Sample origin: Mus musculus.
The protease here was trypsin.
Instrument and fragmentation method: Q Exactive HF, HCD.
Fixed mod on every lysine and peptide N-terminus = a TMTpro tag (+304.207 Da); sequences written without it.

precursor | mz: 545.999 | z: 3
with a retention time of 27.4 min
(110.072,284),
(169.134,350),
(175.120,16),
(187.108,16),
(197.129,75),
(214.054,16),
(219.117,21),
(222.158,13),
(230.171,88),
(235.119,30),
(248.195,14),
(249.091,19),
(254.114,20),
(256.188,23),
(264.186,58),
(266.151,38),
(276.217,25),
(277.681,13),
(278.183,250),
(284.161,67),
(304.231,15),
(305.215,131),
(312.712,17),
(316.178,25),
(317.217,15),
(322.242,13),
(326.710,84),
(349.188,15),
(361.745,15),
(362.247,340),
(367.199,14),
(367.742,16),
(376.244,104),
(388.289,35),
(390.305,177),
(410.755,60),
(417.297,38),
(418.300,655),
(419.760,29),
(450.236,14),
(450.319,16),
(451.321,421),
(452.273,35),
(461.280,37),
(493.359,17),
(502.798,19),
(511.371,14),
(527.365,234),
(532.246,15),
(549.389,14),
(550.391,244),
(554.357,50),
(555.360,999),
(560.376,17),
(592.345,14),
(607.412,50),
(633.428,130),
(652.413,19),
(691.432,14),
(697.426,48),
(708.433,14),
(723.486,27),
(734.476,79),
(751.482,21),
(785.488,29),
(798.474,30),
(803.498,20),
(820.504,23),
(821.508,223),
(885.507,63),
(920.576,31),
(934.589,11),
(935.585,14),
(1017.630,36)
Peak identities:
451.321  y1 +K
550.391  y2 +V
697.426  y3 +M(ox)
798.474  y4 +T
885.507  y5 +S
418.300  b1 +I
555.360  b2 +H
278.183  b2^2+
652.413  b3 +P
326.710  b3^2+
751.482  b4 +V
376.244  b4^2+
419.760  b5^2+ +S
633.428  y3-CH4SO
734.476  y4-CH4SO
821.508  y5-CH4SO
920.576  y6-CH4SO
1017.630  y7-CH4SO
820.504  b5-H2O
410.755  b5-H2O^2+
461.280  b6-H2O^2+
390.305  a1
527.365  a2
723.486  a4
169.134  internal PV-CO
187.108  internal VS
197.129  internal PV
235.119  internal HP
249.091  internal TM(ox)
266.151  internal PVS-H2O
284.161  internal PVS
532.246  internal PVSTM(ox)
110.072  imm H
305.215  tag ion
Match: IHPVSTM(ox)VK
ID confidence: high, 99%
Could also be: none
Formula: C61[13C]14H128N14[15N]4O19S
Theoretical neutral mass: 1634.9675 Da
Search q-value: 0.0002
Source protein: L-lactate dehydrogenase B chain (Ldhb, P16125)
Residues: 271-279
Organism: Mus musculus
Residues whose order the peaks leave open: none